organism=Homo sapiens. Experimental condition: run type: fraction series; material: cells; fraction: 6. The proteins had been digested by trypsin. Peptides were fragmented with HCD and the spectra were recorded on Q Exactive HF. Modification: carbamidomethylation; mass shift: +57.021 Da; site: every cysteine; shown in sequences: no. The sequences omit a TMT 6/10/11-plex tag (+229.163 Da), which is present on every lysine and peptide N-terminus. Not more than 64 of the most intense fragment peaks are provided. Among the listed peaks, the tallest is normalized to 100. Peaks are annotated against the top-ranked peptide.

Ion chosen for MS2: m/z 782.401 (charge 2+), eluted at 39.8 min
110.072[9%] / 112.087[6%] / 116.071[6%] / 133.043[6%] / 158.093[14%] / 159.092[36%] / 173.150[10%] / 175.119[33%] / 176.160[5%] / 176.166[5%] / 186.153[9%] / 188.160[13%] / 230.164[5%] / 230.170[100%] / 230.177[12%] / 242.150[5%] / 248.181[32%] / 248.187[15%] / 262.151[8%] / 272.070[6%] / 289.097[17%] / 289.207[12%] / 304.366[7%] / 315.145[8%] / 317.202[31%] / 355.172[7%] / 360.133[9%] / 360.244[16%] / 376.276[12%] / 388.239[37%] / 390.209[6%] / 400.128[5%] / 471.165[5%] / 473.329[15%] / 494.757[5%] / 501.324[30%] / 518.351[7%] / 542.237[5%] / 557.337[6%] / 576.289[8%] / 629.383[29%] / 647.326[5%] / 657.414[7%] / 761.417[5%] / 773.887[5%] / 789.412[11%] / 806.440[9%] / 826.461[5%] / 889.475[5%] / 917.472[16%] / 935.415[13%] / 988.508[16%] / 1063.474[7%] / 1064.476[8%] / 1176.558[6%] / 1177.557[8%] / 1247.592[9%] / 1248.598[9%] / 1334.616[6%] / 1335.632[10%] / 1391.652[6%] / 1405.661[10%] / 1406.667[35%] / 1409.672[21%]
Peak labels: imm R-NH3 112.087, imm C(cam) 133.043, y1-NH3 158.093, imm W 159.092, y1 175.119, whole tag 230.170, int LQ 242.150, y2 262.151, int QC 289.097, a1 289.207, int WQ 315.145, b1 317.202, int CQA 360.133, a2 360.244, b2 388.239, y3 390.209, a3 473.329, b3 501.324, y4 576.289, b4 629.383, y5 647.326, a5 761.417, precursor-NH3²⁺ 773.887, b5 789.412, a6 889.475, b6 917.472, y7 935.415, b7 988.508, y8 1063.474, y8 13C 1064.476, y9 1176.558, y9 13C 1177.557, y10 1247.592, y10 13C 1248.598
Top hit: SALQCQAWQSR
Certainty: firm
Modifications: only the fixed ones
Molecular formula: C63[13C]4H107N20[15N]O20S
Intensity explained: 65%
Backbone bonds with an ion: 10 of 10
From protein: Lysosomal phospholipase A and acyltransferase (PLA2G15, Q8NCC3)
Residues: 367-377
Precursor neutral mass: 1562.787 Da
Order taken from the database: none